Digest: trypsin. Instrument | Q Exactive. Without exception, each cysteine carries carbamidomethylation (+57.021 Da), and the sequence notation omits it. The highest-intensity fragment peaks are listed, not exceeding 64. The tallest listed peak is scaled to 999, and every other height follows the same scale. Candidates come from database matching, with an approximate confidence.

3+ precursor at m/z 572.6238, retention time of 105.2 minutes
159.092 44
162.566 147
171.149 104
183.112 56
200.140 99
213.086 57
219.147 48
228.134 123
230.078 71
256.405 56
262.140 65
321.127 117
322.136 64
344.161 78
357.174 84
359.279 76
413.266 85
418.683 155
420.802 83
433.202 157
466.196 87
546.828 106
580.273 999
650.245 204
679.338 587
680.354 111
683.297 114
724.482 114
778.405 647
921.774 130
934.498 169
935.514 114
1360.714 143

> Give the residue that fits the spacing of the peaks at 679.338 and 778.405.
Between the peaks lies a gap of 99.067, matching valine (V), for which the residue mass is 99.068.

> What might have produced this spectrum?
{"NLEPDNVGVVVFGNDK": 0.99}

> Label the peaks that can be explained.
262.140 -> y2 +DK, 433.202 -> y4 +GN, 580.273 -> y5 +F, 679.338 -> y6 +V, 778.405 -> y7 +V, 934.498 -> y9 +GV, 680.354 -> y13(2+), 228.134 -> b2 +NL, 357.174 -> b3 +E, 683.297 -> b6 +PDN, 200.140 -> a2, 213.086 -> int. PD, 230.078 -> int. DN

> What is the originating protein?
ATP synthase subunit alpha (atp5fa1, A0A6P6PB88, Carassius auratus), residues 107 to 122; it is shared, with other genes numbering 1.

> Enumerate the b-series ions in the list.
b2, b3 and b6.

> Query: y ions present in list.
y2, y4, y5, y6, y7, y9 and y13.

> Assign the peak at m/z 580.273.
You are looking at y5 at m/z 580.273, which corresponds to the last 5 residues (FGNDK), charge 1+.